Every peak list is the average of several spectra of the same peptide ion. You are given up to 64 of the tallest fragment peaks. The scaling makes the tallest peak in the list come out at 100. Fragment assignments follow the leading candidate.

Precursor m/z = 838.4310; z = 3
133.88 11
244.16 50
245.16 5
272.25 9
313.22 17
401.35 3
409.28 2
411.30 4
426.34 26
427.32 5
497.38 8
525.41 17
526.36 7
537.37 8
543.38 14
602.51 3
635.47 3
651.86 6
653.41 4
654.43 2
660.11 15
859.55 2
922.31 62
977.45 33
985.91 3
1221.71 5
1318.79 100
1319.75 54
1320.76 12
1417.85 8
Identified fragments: 1221.71 [y10], 1318.79 [y11], 660.11 [y11^2], 1417.85 [y12], 922.31 [y16^2], 985.91 [y17^2], 244.16 [b2], 543.38 [b4], 272.25 [b4^2], 602.51 [y10-H2O^2], 525.41 [b4-H2O], 653.41 [b5-H2O], 977.45 [y17-H2O^2 or y17-NH3^2], 1319.75 [y11 isotope]
Call: DQWLQPSQLVPHPEQLAEIER - strong, 90%
Modifications: none | Elemental formula: C112H173N31O35 | Calculated mass: 2512.2710 Da | Intensity explained: 76% | Bonds covered: 6 of 20 | Stretches of unproven order: D1-Q2, W3-L4, P6-L9, H12-R21

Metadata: In terms of species, the sample is from Zea mays. Note that fragmentation was by HCD. The fragment scans are low resolution (about ±0.5 m/z).